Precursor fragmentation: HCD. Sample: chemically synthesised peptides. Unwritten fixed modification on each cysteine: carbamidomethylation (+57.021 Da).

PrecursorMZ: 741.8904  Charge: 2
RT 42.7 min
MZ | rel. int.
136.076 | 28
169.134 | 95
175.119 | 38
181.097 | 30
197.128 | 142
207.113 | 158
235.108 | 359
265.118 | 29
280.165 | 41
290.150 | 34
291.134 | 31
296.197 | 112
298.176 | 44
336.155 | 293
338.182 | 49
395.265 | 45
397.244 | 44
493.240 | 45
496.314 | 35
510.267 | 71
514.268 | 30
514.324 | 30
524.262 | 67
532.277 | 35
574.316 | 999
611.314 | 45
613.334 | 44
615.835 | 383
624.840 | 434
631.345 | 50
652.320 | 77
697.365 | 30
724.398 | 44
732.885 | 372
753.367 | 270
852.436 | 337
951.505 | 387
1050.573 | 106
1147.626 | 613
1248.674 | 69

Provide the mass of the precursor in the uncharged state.
By the relation M = (m/z − 1.00728) × 2, M is 1481.766 Da.

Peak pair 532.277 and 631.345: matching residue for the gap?
The residue mass of valine (V) is 99.068, which matches the gap of 99.068.

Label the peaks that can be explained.
175.12 y1 +R, 338.18 y2 +Y, 524.26 y3 +W, 652.32 y4 +Q, 753.37 y5 +T, 852.44 y6 +V, 951.51 y7 +V, 1050.57 y8 +V, 1147.63 y9 +P, 574.32 y9++, 1248.67 y10 +T, 624.84 y10++, 235.11 b2 +AY, 336.16 b3 +T, 532.28 b5 +PV, 631.35 b6 +V, 615.84 y10-H2O++, 697.37 y11-H2O++, 514.27 b5-H2O, 613.33 b6-H2O, 207.11 a2, 732.89 parent-H2O++, 169.13 int(PV-CO), 197.13 int(PV), 265.12 int(YT), 280.17 int(TPV-H2O), 296.20 int(PVV), 298.18 int(TPV), 395.27 int(PVVV), 397.24 int(TPVV), 496.31 int(PVVVT), 136.08 immonium Y

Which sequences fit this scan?
AYTPVVVTQWYR, probability 99%

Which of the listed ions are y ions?
y1, y2, y3, y4, y5, y6, y7, y8, y9 and y10.

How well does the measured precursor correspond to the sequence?
The expected m/z is 741.8906, making the error -0.3 ppm.